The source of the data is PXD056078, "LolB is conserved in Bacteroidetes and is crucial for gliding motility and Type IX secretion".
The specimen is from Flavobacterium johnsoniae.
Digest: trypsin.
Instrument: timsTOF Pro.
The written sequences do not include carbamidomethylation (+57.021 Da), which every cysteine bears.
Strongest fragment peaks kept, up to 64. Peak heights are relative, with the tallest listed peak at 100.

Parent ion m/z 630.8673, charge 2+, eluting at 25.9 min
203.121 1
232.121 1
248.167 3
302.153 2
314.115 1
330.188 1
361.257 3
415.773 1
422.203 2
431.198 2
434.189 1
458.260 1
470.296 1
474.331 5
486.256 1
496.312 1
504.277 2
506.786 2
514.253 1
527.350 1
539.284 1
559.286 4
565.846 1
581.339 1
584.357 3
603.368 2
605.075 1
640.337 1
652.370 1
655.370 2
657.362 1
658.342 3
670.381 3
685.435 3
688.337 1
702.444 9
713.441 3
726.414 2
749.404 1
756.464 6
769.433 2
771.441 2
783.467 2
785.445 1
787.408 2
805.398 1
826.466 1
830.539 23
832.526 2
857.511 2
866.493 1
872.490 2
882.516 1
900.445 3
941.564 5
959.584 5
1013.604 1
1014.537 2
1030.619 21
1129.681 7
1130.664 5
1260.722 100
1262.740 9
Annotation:
474.331 y4
603.368 y5 +E
702.444 y6 +V
830.539 y7 +K
415.773 y7 2+
959.584 y8 +E
1030.619 y9 +A
1129.681 y10 +V
302.153 b3 +MVA
431.198 b4 +E
787.408 b7 +KVE
941.564 y8-H2O
1013.604 y9-NH3
203.121 a2
1260.722 precursor
470.296 int. KVEI
486.256 int. EKVE
Candidates, best first:
- MVAEKVEIITK [secure, 99%]
Modifications: none
Theoretical neutral mass: 1259.7159 Da
Explained intensity: 66%
Bonds covered: 7 of 10
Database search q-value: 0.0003
Observed mass: 1259.720 Da
Specificity: one end was not made by the enzyme